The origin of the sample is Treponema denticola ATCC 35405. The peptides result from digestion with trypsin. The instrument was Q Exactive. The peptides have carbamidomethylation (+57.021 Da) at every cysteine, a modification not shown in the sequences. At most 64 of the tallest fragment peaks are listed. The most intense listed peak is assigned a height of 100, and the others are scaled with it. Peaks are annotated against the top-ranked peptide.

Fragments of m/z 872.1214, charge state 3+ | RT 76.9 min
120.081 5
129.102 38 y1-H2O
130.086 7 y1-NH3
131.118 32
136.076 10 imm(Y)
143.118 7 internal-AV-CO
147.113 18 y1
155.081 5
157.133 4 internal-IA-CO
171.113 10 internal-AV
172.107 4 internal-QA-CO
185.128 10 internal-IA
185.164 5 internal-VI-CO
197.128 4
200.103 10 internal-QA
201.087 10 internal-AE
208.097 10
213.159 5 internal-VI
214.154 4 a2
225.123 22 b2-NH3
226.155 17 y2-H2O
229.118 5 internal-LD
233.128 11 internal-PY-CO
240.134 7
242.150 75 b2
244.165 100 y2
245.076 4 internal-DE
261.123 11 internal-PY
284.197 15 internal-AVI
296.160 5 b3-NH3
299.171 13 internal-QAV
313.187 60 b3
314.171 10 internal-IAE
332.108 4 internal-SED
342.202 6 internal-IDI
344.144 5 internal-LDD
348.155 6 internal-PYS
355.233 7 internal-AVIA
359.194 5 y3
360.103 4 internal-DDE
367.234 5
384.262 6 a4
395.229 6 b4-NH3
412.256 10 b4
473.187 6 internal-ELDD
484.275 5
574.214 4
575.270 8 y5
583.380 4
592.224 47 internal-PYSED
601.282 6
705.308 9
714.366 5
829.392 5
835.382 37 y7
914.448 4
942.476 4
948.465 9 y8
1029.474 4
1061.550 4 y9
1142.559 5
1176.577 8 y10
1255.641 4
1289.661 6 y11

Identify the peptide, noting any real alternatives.
IQAVIAELDDEKIDILPYSEDPK
Conf.: 99%

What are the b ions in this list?
b2, b3 and b4.